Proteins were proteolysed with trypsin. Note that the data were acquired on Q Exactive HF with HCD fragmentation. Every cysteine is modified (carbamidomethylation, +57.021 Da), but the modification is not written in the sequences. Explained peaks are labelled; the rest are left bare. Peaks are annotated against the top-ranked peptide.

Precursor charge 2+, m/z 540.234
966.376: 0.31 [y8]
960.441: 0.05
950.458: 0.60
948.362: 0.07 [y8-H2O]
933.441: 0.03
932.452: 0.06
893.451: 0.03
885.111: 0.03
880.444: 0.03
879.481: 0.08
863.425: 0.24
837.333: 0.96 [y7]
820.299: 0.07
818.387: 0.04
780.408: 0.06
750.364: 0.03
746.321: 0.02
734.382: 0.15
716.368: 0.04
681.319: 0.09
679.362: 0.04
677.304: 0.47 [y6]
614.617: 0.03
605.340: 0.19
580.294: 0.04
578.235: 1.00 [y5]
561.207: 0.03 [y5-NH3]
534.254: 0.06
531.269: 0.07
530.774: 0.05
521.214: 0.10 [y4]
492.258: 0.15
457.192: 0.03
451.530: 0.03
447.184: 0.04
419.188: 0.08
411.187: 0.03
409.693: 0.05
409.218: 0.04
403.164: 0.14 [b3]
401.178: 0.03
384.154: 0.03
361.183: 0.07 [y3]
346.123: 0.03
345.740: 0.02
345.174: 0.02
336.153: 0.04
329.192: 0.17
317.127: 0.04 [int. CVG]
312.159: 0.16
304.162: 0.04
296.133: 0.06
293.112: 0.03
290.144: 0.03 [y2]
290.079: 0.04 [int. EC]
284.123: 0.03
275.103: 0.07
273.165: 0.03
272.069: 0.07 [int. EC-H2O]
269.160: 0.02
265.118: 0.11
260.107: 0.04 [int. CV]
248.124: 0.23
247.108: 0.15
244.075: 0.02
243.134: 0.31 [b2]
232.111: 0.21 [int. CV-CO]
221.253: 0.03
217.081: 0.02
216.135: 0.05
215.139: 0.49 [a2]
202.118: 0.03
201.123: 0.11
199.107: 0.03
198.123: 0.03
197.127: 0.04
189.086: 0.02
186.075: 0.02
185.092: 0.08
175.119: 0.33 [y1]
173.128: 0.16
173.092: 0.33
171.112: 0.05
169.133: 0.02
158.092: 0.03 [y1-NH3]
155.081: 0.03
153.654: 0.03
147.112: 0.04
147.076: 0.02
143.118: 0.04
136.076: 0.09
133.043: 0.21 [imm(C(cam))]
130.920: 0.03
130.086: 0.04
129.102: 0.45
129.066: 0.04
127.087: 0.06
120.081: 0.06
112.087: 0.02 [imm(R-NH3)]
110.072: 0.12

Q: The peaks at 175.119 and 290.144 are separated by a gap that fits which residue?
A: Delta = 115.025; match: aspartate (D) (residue mass 115.027).

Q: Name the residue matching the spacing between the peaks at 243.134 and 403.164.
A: Between the peaks lies a gap of 160.030, matching cysteine (C) with carbamidomethylation, for which the residue mass is 160.031.

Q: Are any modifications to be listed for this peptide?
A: None.

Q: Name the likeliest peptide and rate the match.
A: IECVGCADR (0.99)

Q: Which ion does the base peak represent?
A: The ion y5 gives the peak at m/z 578.235; it corresponds to the last 5 residues (GCADR), charge 1+.